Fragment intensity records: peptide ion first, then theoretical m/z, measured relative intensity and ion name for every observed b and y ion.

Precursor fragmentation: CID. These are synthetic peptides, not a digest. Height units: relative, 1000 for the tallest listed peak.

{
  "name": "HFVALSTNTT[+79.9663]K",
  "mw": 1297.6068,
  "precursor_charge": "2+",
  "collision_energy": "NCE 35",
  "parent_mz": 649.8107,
  "peak_list": [[285.1346, 820, "b2"], [328.1268, 40, "y2"], [366.1522, 410, "y6^2+"], [384.2030, 200, "b3"], [422.6942, 10, "y7^2+"], [429.1745, 30, "y3"], [435.7271, 20, "b8^2+"], [455.2401, 170, "b4"], [458.2128, 30, "y8^2+"], [486.2509, 40, "b9^2+"], [507.7470, 10, "y9^2+"], [543.2174, 70, "y4"], [568.3242, 300, "b5"], [576.7579, 20, "b10^2+"], [581.2812, 20, "y10^2+"], [644.2651, 10, "y5"], [655.3562, 20, "b6"], [731.2971, 320, "y6"], [756.4039, 50, "b7"], [844.3812, 220, "y7"], [870.4468, 50, "b8"], [915.4183, 590, "y8"], [971.4945, 80, "b9"], [1014.4867, 1000, "y9"], [1152.5085, 20, "b10"], [1161.5552, 300, "y10"]]
}

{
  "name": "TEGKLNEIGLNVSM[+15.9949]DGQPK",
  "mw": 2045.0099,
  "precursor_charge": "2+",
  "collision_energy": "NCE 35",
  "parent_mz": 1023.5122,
  "peak_list": [[416.2140, 30, "b4"], [429.2456, 170, "y4"], [529.2980, 70, "b5"], [544.2725, 40, "y5"], [552.7713, 10, "y10^2+"], [581.2820, 20, "y11^2+"], [634.8459, 10, "b12^2+"], [643.3409, 40, "b6"], [691.3079, 20, "y6"], [751.8796, 10, "b14^2+"], [772.3835, 90, "b7"], [778.3400, 130, "y7"], [815.9089, 10, "y15^2+"], [877.4084, 140, "y8"], [879.9564, 40, "y16^2+"], [885.4677, 220, "b8"], [901.9331, 20, "b17^2+"], [908.4671, 210, "y17^2+"], [942.4891, 40, "b9"], [950.4595, 10, "b18^2+"], [991.4513, 1000, "y9"], [1055.5731, 60, "b10"], [1104.5354, 60, "y10"], [1161.5569, 370, "y11"], [1169.6161, 40, "b11"], [1268.6844, 70, "b12"], [1274.6409, 150, "y12"], [1403.6835, 50, "y13"], [1502.7520, 10, "b14"], [1517.7264, 60, "y14"], [1617.7788, 100, "b15"], [1630.8105, 60, "y15"], [1802.8589, 60, "b17"]]
}

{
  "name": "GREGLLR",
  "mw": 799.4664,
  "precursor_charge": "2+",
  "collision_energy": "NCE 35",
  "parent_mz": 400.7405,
  "peak_list": [[175.1190, 710, "y1"], [200.6006, 10, "b4^2+"], [214.1299, 150, "b2"], [288.2030, 150, "y2"], [313.6847, 20, "b6^2+"], [343.1725, 210, "b3"], [372.2298, 100, "y6^2+"], [458.3085, 610, "y4"], [513.2780, 470, "b5"], [587.3511, 730, "y5"], [626.3621, 1000, "b6"]]
}

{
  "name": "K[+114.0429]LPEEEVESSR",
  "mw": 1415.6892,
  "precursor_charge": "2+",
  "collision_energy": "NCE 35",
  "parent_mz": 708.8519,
  "peak_list": [[349.1830, 20, "y3"], [356.2292, 290, "b2"], [470.2427, 10, "b7^2+"], [478.2256, 20, "y4"], [531.2409, 30, "y9^2+"], [577.2940, 30, "y5"], [578.2800, 10, "b9^2+"], [582.3246, 20, "b4"], [587.7830, 60, "y10^2+"], [835.3792, 30, "y7"], [840.4098, 10, "b6"], [964.4218, 20, "y8"], [1061.4746, 1000, "y9"], [1068.5208, 10, "b8"], [1174.5586, 210, "y10"]]
}

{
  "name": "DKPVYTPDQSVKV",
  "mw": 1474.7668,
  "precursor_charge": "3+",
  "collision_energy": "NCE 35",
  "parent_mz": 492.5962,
  "peak_list": [[171.0946, 20, "b3^2+"], [216.6445, 30, "y4^2+"], [244.1292, 30, "b2"], [246.1812, 210, "y2"], [280.6738, 20, "y5^2+"], [302.1605, 70, "b5^2+"], [341.1819, 30, "b3"], [345.2496, 40, "y3"], [352.6843, 440, "b6^2+"], [386.7136, 1000, "y7^2+"], [401.2107, 60, "b7^2+"], [432.2816, 70, "y4"], [437.2375, 160, "y8^2+"], [440.2504, 90, "b4"], [458.7242, 80, "b8^2+"], [518.7691, 20, "y9^2+"], [522.7535, 40, "b9^2+"], [560.3402, 60, "y5"], [566.2695, 50, "b10^2+"], [603.3137, 210, "b5"], [615.8037, 560, "b11^2+"], [616.8297, 220, "y11^2+"], [675.3672, 50, "y6"], [679.8512, 790, "b12^2+"], [680.8772, 210, "y12^2+"], [704.3614, 390, "b6"], [772.4199, 440, "y7"], [801.4141, 10, "b7"], [873.4677, 30, "y8"], [1230.6001, 20, "b11"]]
}

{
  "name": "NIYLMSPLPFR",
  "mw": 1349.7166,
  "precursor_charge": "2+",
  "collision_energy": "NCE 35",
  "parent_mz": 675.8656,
  "peak_list": [[228.1343, 160, "b2"], [391.1976, 490, "b3"], [419.2401, 490, "y3"], [504.2816, 490, "b4"], [532.3242, 60, "y4"], [562.3021, 260, "y9^2+"], [618.8441, 160, "y10^2+"], [629.3770, 760, "y5"], [635.3221, 520, "b5"], [716.4090, 1000, "y6"], [722.3542, 440, "b6"], [819.4069, 30, "b7"], [847.4495, 840, "y7"], [932.4910, 330, "b8"], [960.5335, 510, "y8"], [1123.5969, 1000, "y9"], [1176.6122, 50, "b10"]]
}

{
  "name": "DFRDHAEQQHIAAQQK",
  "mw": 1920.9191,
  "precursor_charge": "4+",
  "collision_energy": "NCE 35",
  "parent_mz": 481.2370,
  "peak_list": [[147.1128, 10, "y1"], [275.1714, 40, "y2"], [398.2272, 40, "y7^2+"], [403.2299, 20, "y3"], [419.2037, 20, "b3"], [422.1866, 30, "b10^3+"], [459.8813, 300, "b11^3+"], [462.2565, 40, "y8^2+"], [463.5725, 170, "y12^3+"], [474.2671, 60, "y4"], [500.2176, 80, "b8^2+"], [501.9148, 30, "y13^3+"], [507.2394, 50, "b13^3+"], [526.2858, 50, "y9^2+"], [534.2307, 60, "b4"], [545.3042, 1000, "y5"], [549.9256, 160, "b14^3+"], [553.9485, 70, "y14^3+"], [564.2469, 290, "b9^2+"], [590.8071, 90, "y10^2+"], [592.6118, 80, "b15^3+"], [602.9713, 10, "y15^3+"], [626.3256, 330, "y11^2+"], [632.7763, 570, "b10^2+"], [658.3882, 190, "y6"], [671.2896, 90, "b5"], [689.3184, 40, "b11^2+"], [724.8369, 50, "b12^2+"], [742.3267, 10, "b6"], [760.3555, 80, "b13^2+"], [795.4471, 20, "y7"], [824.3848, 90, "b14^2+"], [871.3693, 10, "b7"], [1127.4865, 30, "b9"]]
}

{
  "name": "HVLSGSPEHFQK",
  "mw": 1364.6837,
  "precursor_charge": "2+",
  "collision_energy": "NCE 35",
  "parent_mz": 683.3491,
  "peak_list": [[237.1346, 250, "b2"], [275.1714, 20, "y2"], [350.2187, 50, "b3"], [422.2398, 70, "y3"], [437.2507, 50, "b4"], [472.7329, 40, "b9^2+"], [494.2722, 30, "b5"], [508.7434, 30, "y9^2+"], [546.2671, 70, "b10^2+"], [559.2987, 100, "y4"], [565.2855, 40, "y10^2+"], [581.3042, 120, "b6"], [610.2964, 280, "b11^2+"], [614.8196, 110, "y11^2+"], [785.3940, 170, "y6"], [807.3995, 80, "b8"], [872.4261, 70, "y7"], [929.4476, 110, "y8"], [944.4584, 80, "b9"], [1016.4796, 300, "y9"], [1091.5269, 90, "b10"], [1129.5636, 1000, "y10"], [1219.5854, 60, "b11"], [1228.6321, 40, "y11"]]
}

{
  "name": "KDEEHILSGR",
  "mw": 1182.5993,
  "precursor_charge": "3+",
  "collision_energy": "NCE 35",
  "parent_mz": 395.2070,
  "peak_list": [[175.1190, 20, "y1"], [216.6319, 10, "y4^2+"], [232.1404, 30, "y2"], [273.1739, 130, "y5^2+"], [319.1725, 410, "y3"], [320.1403, 280, "b5^2+"], [341.7034, 70, "y6^2+"], [373.1718, 40, "b3"], [376.6823, 160, "b6^2+"], [406.2247, 100, "y7^2+"], [432.2565, 1000, "y4"], [433.2243, 310, "b7^2+"], [470.7460, 60, "y8^2+"], [476.7404, 10, "b8^2+"], [502.2144, 20, "b4"], [528.2595, 610, "y9^2+"], [545.3406, 230, "y5"], [639.2733, 310, "b5"], [752.3574, 20, "b6"]]
}

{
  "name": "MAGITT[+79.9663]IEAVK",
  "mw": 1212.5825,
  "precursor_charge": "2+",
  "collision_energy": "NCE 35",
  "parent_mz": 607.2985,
  "peak_list": [[203.0849, 150, "b2"], [246.1812, 40, "y2"], [260.1064, 270, "b3"], [280.1761, 20, "y5^2+"], [317.2183, 140, "y3"], [370.6831, 30, "y6^2+"], [373.1904, 250, "b4"], [421.2070, 50, "y7^2+"], [446.2609, 330, "y4"], [474.2381, 70, "b5"], [477.7490, 70, "y8^2+"], [506.2597, 170, "y9^2+"], [541.7783, 190, "y10^2+"], [655.2521, 20, "b6"], [740.3590, 170, "y6"], [768.3362, 40, "b7"], [841.4067, 1000, "y7"], [897.3787, 120, "b8"], [954.4907, 80, "y8"], [968.4158, 100, "b9"], [1011.5122, 450, "y9"], [1067.4843, 110, "b10"], [1082.5493, 100, "y10"]]
}

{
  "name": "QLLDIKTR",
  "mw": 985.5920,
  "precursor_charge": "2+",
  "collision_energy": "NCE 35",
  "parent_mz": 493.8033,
  "peak_list": [[175.1190, 200, "y1"], [242.1499, 290, "b2"], [276.1666, 20, "y2"], [355.2340, 50, "b3"], [356.2236, 50, "b6^2+"], [373.2320, 950, "y6^2+"], [404.2616, 10, "y3"], [429.7740, 1000, "y7^2+"], [470.2609, 80, "b4"], [583.3450, 20, "b5"], [632.3726, 20, "y5"], [711.4399, 10, "b6"], [745.4567, 250, "y6"], [812.4876, 40, "b7"], [858.5407, 20, "y7"]]
}

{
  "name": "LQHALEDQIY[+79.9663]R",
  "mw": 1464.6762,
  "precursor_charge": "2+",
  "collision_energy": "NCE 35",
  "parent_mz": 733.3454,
  "peak_list": [[242.1499, 10, "b2"], [379.2088, 90, "b3"], [418.1486, 50, "y2"], [450.2459, 70, "b4"], [531.2327, 30, "y3"], [563.3300, 110, "b5"], [612.7740, 1000, "y9^2+"], [659.2913, 70, "y4"], [676.8033, 20, "y10^2+"], [692.3726, 110, "b6"], [774.3182, 140, "y5"], [807.3995, 90, "b7"], [903.3608, 130, "y6"], [935.4581, 30, "b8"], [1016.4448, 300, "y7"], [1048.5422, 60, "b9"], [1087.4819, 240, "y8"], [1224.5409, 130, "y9"], [1291.5719, 30, "b10"]]
}

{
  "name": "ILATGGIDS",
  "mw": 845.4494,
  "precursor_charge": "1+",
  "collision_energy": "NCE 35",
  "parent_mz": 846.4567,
  "peak_list": [[298.2125, 20, "b3"], [334.1609, 10, "y3"], [399.2602, 90, "b4"], [448.2038, 70, "y5"], [456.2816, 50, "b5"], [513.3031, 300, "b6"], [549.2515, 500, "y6"], [620.2886, 450, "y7"], [626.3872, 770, "b7"], [733.3727, 40, "y8"], [741.4141, 1000, "b8"]]
}

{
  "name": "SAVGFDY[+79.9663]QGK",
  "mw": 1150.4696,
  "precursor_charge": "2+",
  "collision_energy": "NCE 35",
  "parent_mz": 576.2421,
  "peak_list": [[204.1343, 20, "y2"], [258.1448, 90, "b3"], [315.1663, 60, "b4"], [332.1928, 20, "y3"], [345.6284, 10, "y5^2+"], [419.1626, 40, "y6^2+"], [447.6733, 20, "y7^2+"], [462.2347, 70, "b5"], [497.2075, 1000, "y8^2+"], [532.7261, 60, "y9^2+"], [690.2495, 160, "y5"], [820.2913, 20, "b7"], [837.3179, 160, "y6"], [894.3394, 590, "y7"], [948.3499, 30, "b8"], [993.4077, 50, "y8"], [1005.3713, 30, "b9"]]
}